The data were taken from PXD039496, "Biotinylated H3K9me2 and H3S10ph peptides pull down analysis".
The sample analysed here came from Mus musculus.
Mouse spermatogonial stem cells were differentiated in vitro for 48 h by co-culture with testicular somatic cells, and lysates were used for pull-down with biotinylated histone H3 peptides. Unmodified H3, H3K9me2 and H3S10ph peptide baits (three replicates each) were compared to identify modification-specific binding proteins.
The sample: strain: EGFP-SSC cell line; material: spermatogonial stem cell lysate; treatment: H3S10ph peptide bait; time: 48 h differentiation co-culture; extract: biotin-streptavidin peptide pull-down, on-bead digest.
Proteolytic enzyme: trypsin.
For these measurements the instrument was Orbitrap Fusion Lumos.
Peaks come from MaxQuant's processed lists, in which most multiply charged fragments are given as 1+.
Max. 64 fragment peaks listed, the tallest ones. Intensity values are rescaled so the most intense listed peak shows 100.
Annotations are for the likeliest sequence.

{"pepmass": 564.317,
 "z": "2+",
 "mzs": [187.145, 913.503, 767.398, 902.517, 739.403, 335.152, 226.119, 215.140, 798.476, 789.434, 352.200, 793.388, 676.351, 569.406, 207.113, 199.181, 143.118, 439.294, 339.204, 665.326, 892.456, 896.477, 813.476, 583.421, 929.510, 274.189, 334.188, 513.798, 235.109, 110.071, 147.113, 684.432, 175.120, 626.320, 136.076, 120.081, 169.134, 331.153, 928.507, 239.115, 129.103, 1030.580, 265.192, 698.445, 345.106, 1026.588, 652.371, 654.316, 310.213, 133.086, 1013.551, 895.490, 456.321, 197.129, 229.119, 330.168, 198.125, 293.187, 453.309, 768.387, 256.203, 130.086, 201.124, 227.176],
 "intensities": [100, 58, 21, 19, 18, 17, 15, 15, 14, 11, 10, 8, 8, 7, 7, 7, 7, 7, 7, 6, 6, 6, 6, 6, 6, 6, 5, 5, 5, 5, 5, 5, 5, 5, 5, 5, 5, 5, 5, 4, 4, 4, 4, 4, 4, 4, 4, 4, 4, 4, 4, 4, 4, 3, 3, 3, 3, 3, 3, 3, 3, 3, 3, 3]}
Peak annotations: y1 at 175.120 | a2 at 198.125 | b2 at 226.119 | y5-NH3^2+ at 330.168 | y2 at 335.152 | b3 at 339.204 | y5 at 676.351 | y6 at 789.434 | y7 at 902.517 | y8-NH3 at 1013.551 | y8 at 1030.580
Proposed peptides:
1. PQLLLLDC[+57.0215]R (confident)
PTMs: carbamidomethylation on C8; Molecular formula: C49H86N14O14S; Cleavages seen: 6 of 8; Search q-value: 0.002; Measured neutral mass: 1126.619 Da; Order not shown by the fragments: L5-D7